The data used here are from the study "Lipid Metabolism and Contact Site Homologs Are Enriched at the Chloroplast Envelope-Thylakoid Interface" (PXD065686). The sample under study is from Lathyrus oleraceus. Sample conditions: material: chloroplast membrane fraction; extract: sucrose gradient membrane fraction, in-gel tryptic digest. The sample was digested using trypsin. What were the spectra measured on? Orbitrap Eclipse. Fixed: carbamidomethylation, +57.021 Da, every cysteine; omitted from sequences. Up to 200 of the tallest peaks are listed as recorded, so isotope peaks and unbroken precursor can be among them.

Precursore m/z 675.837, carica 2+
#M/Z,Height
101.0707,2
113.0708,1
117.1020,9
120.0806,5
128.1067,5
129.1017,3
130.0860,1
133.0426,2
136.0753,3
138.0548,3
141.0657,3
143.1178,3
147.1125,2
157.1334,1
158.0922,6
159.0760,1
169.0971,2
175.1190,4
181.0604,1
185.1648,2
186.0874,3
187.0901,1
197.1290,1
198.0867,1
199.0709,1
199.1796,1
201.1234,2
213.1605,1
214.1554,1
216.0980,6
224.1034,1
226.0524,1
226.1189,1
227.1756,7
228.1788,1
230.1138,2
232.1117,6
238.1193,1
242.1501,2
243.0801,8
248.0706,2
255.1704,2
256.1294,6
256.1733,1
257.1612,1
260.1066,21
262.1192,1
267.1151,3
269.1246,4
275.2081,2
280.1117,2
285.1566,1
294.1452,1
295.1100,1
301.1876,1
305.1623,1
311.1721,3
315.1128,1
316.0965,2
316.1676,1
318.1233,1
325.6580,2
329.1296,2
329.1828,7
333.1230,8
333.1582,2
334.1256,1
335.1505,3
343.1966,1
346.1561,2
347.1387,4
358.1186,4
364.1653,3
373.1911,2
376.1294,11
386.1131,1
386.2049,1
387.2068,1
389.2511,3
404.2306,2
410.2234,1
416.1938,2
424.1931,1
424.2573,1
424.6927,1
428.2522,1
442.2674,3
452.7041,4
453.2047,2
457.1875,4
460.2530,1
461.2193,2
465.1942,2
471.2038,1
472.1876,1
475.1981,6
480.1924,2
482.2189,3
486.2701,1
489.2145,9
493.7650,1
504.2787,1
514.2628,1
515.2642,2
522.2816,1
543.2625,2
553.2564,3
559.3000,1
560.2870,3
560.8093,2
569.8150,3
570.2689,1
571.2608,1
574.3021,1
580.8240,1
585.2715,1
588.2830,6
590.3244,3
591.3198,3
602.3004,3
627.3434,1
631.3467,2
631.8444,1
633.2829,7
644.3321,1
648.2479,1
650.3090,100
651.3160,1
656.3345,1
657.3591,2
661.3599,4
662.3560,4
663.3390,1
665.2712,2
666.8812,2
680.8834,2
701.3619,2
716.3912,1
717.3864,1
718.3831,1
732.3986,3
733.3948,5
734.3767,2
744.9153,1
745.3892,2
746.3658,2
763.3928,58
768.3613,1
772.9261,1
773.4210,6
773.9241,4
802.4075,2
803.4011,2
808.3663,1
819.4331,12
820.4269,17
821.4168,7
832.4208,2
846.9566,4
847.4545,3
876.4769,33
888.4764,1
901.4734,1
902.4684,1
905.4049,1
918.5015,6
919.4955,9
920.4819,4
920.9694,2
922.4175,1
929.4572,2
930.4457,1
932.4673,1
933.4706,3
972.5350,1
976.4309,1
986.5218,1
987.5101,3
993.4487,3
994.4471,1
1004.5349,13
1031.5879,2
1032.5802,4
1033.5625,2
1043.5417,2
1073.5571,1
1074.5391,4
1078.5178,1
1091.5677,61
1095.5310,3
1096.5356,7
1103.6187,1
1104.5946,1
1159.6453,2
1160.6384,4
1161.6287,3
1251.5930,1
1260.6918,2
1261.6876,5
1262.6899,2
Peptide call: VCSQILPAFCR
Posterior probability: 99%
Alternatives: -
Formula: C58H95N17O16S2
Intensity explained: 55%
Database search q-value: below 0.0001
Protein's organism: Pisum sativum
Observed mass: 1349.659 Da
Stretches of unproven order: none
Labelled peaks: 101.07 -> Q immonium, 120.08 -> F immonium, 133.04 -> C(cam) immonium, 158.09 -> y1-NH3, 169.10 -> int(PA), 175.12 -> y1, 198.09 -> int(SQ-H2O), 199.18 -> int(IL-CO), 214.16 -> int(QI-CO), 216.10 -> int(SQ), 227.18 -> int(IL), 228.18 -> int(IL) isotope, 232.11 -> a2, 242.15 -> int(QI), 248.07 -> int(CS), 260.11 -> b2, 311.17 -> int(SQI-H2O), 316.17 -> int(PAF), 318.12 -> y2-NH3, 325.66 -> y5++, 329.13 -> b3-H2O, 329.18 -> int(SQI), 335.15 -> y2, 347.14 -> b3, 358.12 -> int(CSQ-H2O), 376.13 -> int(CSQ), 442.27 -> int(SQIL), 457.19 -> b4-H2O, 465.19 -> y3-NH3, 475.20 -> b4, 482.22 -> y3, 489.21 -> int(CSQI), 553.26 -> y4, 560.29 -> a5, 570.27 -> b5-H2O, 571.26 -> b5-NH3, 588.28 -> b5, 633.28 -> y5-NH3, 650.31 -> y5, 651.32 -> y5 isotope, 701.36 -> b6, 746.37 -> y6-NH3, 763.39 -> y6, 876.48 -> y7, 987.51 -> y8-NH3, 1004.53 -> y8, 1073.56 -> y9-H2O, 1074.54 -> y9-NH3, 1091.57 -> y9, 1251.59 -> y10
Likely co-fragmented peptide: NAM(ox)FGGAVTGALVSAASNNKK/3 at m/z 675.35, with 147.11 -> y1, 186.09 -> b2, 275.21 -> y2, 333.12 -> b3, 389.25 -> y3, 480.19 -> b4, 590.32 -> y5, 661.36 -> y6, 665.27 -> b7, 732.40 -> y7, 819.43 -> y8, 918.50 -> y9, 993.45 -> b11, 1031.59 -> y10, 1159.65 -> y12, 1260.69 -> y13